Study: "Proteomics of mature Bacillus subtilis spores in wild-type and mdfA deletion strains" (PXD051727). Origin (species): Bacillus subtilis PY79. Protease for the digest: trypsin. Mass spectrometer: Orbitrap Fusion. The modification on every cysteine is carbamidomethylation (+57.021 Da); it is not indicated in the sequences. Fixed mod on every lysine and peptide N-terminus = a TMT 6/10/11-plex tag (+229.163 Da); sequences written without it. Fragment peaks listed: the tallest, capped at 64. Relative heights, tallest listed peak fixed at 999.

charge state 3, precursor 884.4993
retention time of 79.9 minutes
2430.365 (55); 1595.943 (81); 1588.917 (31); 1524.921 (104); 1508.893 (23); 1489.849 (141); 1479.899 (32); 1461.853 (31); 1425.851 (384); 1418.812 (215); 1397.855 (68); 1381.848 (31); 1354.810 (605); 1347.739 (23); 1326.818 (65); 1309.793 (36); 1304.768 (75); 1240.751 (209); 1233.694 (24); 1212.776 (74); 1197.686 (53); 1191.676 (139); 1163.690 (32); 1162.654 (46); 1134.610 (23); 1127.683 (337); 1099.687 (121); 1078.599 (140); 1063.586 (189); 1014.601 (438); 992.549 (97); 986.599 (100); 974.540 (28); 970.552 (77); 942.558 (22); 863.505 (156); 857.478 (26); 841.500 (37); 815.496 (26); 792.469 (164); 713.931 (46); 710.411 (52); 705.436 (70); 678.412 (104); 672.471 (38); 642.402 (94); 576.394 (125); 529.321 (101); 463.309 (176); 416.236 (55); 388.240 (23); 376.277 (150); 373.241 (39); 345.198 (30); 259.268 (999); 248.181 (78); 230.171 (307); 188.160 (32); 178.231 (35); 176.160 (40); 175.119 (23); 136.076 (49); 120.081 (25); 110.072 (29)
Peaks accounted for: y(1) = 376.277, y(2) = 463.309, y(3) = 576.394, y(4) = 705.436, y(5) = 792.469, y(6) = 863.505, y(7) = 992.549, y(8) = 1063.586, y(9) = 1162.654, y(10) = 1233.694, y(11) = 1347.739, b(5) = 1078.599, b(6) = 1191.676, b(7) = 1304.768, b(8) = 1418.812, b(9) = 1489.849, b(10) = 1588.917, y(7)-H2O = 974.540, b(5)-CH4SO = 1014.601, b(6)-CH4SO = 1127.683, b(8)-CH4SO = 1354.810, b(9)-CH4SO = 1425.851, b(10)-CH4SO = 1524.921, a(6) = 1163.690, a(9) = 1461.853, whole tag = 230.171
ID: M[Oxidation]NKTELINAVAEASELSK - 0.99
Modifications: oxidation on M1
Formula: C106[13C]12H202N25[15N]3O37S
Monoisotopic mass: 2650.4820 Da
Intensity explained: 58%
Source protein: DNA-binding protein HU 1 (hbs, P08821)
Position in protein: 1-18
Species: Bacillus subtilis
Residues the ladder does not order: M1-E5
Apparently also in the isolation window: DAIIAQEYLTNWTSPGEKR, 3+, precursor 884.15. Ions: y(1) = 175.119, b(2) = 416.236, b(3) = 529.321, b(4) = 642.402, y(5) = 815.496, b(6) = 841.500